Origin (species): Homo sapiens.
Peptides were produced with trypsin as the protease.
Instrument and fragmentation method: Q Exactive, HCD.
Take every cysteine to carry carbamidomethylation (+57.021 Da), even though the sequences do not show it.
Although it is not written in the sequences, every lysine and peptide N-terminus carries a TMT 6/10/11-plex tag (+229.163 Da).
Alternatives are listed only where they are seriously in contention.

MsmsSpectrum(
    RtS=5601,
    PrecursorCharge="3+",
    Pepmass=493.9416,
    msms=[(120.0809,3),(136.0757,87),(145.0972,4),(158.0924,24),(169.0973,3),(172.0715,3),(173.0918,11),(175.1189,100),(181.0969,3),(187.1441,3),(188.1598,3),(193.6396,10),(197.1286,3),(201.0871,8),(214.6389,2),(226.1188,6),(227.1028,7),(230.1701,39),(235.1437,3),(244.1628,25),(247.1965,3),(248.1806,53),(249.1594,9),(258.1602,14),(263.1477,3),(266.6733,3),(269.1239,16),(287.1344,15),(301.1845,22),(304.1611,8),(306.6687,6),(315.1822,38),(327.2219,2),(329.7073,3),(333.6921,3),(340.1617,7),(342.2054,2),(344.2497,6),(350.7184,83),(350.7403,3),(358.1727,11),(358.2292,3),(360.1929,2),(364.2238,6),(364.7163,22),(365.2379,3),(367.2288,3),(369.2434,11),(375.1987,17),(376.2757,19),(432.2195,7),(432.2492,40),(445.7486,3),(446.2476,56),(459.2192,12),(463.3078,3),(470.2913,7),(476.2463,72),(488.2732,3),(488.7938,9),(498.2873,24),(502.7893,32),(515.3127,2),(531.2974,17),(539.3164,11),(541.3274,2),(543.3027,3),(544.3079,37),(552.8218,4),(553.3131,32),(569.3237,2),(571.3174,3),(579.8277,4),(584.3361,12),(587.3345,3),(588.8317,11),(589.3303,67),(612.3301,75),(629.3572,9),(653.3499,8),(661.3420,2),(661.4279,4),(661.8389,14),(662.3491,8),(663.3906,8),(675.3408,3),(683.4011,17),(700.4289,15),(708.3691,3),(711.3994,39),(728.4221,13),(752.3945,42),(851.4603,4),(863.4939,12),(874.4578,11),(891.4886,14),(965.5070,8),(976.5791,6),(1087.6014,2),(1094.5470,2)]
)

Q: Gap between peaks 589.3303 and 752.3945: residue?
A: With a residue mass of 163.0633, tyrosine (Y) matches the gap of 163.0642.

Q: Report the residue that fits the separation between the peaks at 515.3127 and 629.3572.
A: Spacing 114.0445 -> asparagine (N), residue mass 114.0429.

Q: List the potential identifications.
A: RENVYLTAER
Conf.: 99%

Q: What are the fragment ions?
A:
  175.1189 y1
  304.1611 y2
  375.1987 y3
  476.2463 y4
  589.3303 y5
  752.3945 y6
  851.4603 y7
  965.5070 y8
  1094.5470 y9
  193.6396 b1^2
  515.3127 b2
  258.1602 b2^2
  629.3572 b3
  315.1822 b3^2
  728.4221 b4
  364.7163 b4^2
  891.4886 b5
  446.2476 b5^2
  502.7893 b6^2
  553.3131 b7^2
  588.8317 b8^2
  653.3499 b9^2
  158.0924 y1-NH3
  287.1344 y2-NH3
  358.1727 y3-NH3
  459.2192 y4-NH3
  571.3174 y5-H2O
  498.2873 b2-NH3
  612.3301 b3-NH3
  306.6687 b3-NH3^2
  711.3994 b4-NH3
  874.4578 b5-NH3
  1087.6014 b7-H2O
  544.3079 b7-H2O^2
  579.8277 b8-H2O^2
  700.4289 a4
  863.4939 a5
  145.0972 int. TA-CO
  173.0918 int. TA
  201.0871 int. AE
  136.0757 imm(Y)
  230.1701 tag ion

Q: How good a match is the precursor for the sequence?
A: Expected m/z 493.9421; deviation -1.0 ppm.